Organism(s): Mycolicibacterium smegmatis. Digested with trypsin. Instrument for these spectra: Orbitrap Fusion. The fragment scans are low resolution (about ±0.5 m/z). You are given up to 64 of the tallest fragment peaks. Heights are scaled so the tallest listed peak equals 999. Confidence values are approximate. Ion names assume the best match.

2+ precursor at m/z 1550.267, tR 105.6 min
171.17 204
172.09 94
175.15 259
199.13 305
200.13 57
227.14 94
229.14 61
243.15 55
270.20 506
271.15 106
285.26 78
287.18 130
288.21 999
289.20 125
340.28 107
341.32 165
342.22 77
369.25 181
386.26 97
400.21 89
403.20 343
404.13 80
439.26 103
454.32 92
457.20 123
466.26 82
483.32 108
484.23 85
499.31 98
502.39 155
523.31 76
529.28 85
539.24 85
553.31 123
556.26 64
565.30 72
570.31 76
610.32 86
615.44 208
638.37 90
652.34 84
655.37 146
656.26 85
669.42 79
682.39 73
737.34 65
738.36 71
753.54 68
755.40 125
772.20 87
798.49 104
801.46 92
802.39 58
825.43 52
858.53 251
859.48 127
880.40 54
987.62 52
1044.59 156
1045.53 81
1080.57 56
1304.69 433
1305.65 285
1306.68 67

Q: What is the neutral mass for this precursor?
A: A neutral mass of 3098.519 Da follows from (m/z − 1.00728) × 2.

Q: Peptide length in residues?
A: Length: 29 residues.

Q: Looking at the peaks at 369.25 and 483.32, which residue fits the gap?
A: Observed 114.07, residue mass 114.04, matched to asparagine (N).

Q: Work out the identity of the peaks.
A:
mz,ion
175.15,y1 +R
288.21,y2 +L
403.20,y3 +D
502.39,y4 +V
615.44,y5 +L
801.46,y6 +W
858.53,y7 +G
987.62,y8 +E
1044.59,y9 +G
1304.69,y11 +PY
199.13,b2 +VV
270.20,b3 +A
369.25,b4 +V
483.32,b5 +N
655.37,b7 +GD
386.26,y3-NH3
466.26,b5-NH3
523.31,b6-NH3
638.37,b7-NH3
880.40,b9-NH3
171.17,a2
341.32,a4
404.13,y3 M+1
802.39,y6 M+1
859.48,y7 M+1
1045.53,y9 M+1
1305.65,y11 M+1

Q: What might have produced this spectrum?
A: VVAVNGDLEGSPELVNSDPYGEGWLVDLR
Confidence in the match: confident, 99%

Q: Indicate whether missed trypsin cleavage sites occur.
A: No site was missed.

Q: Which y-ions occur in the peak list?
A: y1, y2, y3, y4, y5, y6, y7, y8, y9 and y11.

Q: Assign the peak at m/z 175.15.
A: The peak at m/z 175.15 is y1: the last residue (R), charge 1+.

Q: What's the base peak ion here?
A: The ion y2 gives the peak at m/z 288.21; it corresponds to the last 2 residues (LR), charge 1+.